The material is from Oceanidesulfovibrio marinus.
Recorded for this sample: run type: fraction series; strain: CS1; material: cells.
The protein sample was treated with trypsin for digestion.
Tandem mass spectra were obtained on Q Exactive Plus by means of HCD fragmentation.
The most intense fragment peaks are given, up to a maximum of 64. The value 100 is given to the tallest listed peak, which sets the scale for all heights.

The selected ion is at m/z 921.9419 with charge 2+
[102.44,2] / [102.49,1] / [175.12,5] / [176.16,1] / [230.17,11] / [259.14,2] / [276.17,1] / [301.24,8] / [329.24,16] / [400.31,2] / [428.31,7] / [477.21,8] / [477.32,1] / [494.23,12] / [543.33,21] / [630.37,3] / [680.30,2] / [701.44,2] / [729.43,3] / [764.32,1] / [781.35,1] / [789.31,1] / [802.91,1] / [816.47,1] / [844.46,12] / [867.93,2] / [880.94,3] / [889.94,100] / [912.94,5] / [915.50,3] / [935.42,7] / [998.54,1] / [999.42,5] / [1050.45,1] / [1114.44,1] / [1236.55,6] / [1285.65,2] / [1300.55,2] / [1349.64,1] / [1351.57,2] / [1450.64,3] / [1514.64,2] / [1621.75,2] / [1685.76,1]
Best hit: [+229.1629]-VVDSVDAM[+15.9949]TADW[+31.9898]TR
Match confidence: 0.90
Modifications: a TMT 6/10/11-plex tag on the N-terminus, oxidation on M8 and dioxidation on W12
Calculated mass: 1841.8668 Da
Precursor error: +1.3 ppm
Matched intensity: 94%
From protein: GMP synthase [glutamine-hydrolyzing] (guaA, A0A6M4X9F0)
Order not shown by the fragments: A10-D11
Peaks accounted for:
mz,ion
175.12,y1
230.17,intact tag
259.14,y2-NH3
276.17,y2
301.24,a1
329.24,b1
400.31,a2
428.31,b2
477.21,y3-NH3
494.23,y3
543.33,b3
630.37,b4
680.30,y5
701.44,a5
729.43,b5
764.32,y6-NH3
781.35,y6
816.47,a6
844.46,b6
889.94,prec-CH4SO²⁺
912.94,prec-H2O²⁺
915.50,b7
935.42,y8-CH4SO
998.54,b8-CH4SO
999.42,y8
1050.45,y9-CH4SO
1114.44,y9
1236.55,y11-CH4SO
1285.65,b11-CH4SO
1300.55,y11
1349.64,b11
1351.57,y12-CH4SO
1450.64,y13-CH4SO
1514.64,y13